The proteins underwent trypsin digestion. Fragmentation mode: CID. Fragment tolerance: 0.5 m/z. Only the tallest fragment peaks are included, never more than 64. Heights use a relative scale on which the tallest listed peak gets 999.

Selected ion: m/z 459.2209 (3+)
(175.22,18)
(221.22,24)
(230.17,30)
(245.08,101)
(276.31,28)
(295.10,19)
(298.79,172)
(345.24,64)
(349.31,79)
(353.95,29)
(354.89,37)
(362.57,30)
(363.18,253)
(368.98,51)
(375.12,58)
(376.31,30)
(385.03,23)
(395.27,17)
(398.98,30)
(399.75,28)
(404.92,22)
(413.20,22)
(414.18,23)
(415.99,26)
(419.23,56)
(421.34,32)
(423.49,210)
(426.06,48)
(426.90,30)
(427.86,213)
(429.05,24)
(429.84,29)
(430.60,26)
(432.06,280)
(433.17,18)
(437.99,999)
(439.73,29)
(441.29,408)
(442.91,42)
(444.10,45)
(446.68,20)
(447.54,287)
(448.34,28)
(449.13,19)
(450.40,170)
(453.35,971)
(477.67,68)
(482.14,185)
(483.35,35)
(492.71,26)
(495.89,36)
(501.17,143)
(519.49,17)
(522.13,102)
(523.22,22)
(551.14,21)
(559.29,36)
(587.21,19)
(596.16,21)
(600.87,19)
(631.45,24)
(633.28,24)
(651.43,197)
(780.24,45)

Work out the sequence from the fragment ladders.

The precursor, m/z 459.2209 with charge state 3+, has neutral mass 1374.641 Da.

For the y series, read from the C-terminus and start from water plus a proton (19.018):
y? 375.12: +356.10 = an unresolved gap
y? 522.13: +147.01 = tentatively F, or M(+15.99)
y? 780.24: +258.11 = tentatively E + E
From: last y ion; to: whole peptide (MH+); difference: 595.41 = an unresolved gap

Reading from the N-terminal end, the b series starts at a proton (1.007):
b1 345.24: +344.23 = D with the terminal +229.16
b2 482.14: +136.90 = H
b3 596.16: +114.02 = N

Together the steps give [+229.1629]-DHN<gap 258.11><gap 147.01><gap 356.10>, with each open stretch written as its mass.

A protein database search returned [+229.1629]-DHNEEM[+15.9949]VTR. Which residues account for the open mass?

EE weighs 258.085, for the gap of 258.11.
M[+15.9949] weighs 147.035, for the gap of 147.01.
VTR weighs 356.217, for the gap of 356.10.
The peptide's calculated mass is 1374.640 Da.

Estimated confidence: very high
What each peak is:
- y3 +VTR, 375.12
- y4 +M[+15.9949], 522.13
- y6 +EE, 780.24
- y7++ +N, 447.54
- b1 +[+229.1629]-D, 345.24
- b2 +H, 482.14
- b3 +N, 596.16
- b3++, 298.79
- b4++ +E, 363.18
- b5++ +E, 427.86
- b6++ +M[+15.9949], 501.17
- prec-H2O+++, 453.35
- y4 M+1, 523.22